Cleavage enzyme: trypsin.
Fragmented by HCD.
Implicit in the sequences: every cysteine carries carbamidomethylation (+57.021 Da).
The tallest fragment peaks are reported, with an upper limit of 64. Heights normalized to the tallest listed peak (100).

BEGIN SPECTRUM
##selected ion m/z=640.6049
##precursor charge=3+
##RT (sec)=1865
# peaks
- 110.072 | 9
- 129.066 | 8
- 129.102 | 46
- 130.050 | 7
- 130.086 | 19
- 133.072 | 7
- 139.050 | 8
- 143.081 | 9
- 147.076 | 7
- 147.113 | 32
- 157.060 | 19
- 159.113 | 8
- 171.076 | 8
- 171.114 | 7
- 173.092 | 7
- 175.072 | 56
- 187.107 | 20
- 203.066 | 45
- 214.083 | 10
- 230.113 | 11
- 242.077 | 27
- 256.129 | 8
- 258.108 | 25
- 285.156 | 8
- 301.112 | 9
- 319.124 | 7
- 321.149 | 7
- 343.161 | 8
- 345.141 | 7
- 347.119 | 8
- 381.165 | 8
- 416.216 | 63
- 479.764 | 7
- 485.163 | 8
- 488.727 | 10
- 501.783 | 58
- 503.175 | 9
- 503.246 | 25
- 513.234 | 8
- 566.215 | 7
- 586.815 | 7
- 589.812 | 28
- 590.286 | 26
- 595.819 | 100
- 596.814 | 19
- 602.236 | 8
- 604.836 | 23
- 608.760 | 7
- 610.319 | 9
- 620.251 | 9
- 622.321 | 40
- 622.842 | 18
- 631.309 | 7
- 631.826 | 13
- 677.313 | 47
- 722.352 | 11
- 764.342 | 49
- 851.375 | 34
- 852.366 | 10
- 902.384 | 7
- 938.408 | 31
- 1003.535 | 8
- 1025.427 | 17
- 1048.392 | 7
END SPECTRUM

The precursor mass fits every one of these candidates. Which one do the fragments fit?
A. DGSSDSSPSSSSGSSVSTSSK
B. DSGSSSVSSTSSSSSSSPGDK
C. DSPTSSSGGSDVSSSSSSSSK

B
Matched b and y ions by option: 2 for A, 10 for B and 2 for C.

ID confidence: very high
Peak identities: 416.216 [y4], 175.072 [a2], 764.342 [y8], 677.313 [y7], 129.102 [y1-H2O], 203.066 [b2], 851.375 [y9], 147.113 [y1], 938.408 [y10], 242.077 [b3-H2O], 503.246 [y5], 187.107 [SV internal], 130.086 [y1-NH3], 503.175 [b6-H2O], 620.251 [b7], 159.113 [SV-CO internal], 602.236 [b7-H2O], 347.119 [b4], 319.124 [a4]